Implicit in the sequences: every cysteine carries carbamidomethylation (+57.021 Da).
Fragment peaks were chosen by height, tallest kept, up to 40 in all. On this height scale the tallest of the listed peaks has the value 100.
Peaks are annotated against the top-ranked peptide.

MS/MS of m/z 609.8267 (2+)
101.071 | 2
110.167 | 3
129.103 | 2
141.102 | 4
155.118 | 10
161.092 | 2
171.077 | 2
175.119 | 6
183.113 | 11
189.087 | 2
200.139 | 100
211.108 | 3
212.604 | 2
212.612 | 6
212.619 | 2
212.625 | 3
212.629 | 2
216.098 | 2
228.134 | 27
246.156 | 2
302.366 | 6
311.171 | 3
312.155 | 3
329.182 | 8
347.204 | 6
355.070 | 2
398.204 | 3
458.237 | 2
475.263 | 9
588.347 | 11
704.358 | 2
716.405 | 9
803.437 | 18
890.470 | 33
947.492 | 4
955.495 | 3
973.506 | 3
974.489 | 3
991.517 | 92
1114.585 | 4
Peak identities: 101.071 (imm Q); 161.092 (int. TS-CO); 171.077 (int. TS-H2O); 175.119 (y1+); 189.087 (int. TS); 200.139 (a2+); 211.108 (b2-NH3+); 216.098 (int. SQ); 228.134 (b2+); 246.156 (y2+); 311.171 (b3-H2O+); 312.155 (b3-NH3+); 329.182 (b3+); 347.204 (y3+); 398.204 (b4-H2O+); 458.237 (y4-NH3+); 475.263 (y4+); 588.347 (y5+); 716.405 (y6+); 803.437 (y7+); 890.470 (y8+); 974.489 (y9-NH3+); 991.517 (y9+)
First choice: NITSSQLQTAR
Confidence in the match: confident
Mods: none
Mass error: +2.0 ppm
Matched intensity: 84%
Backbone bonds with an ion: 9 of 10
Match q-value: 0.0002
Neutral mass: 1217.639 Da
Cleavage: one end was not made by the enzyme
Order taken from the database: N1-I2

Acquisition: In terms of species, the sample is from Legionella pneumophila. The protease here was trypsin. Recorded with HCD fragmentation (instrument: Q Exactive).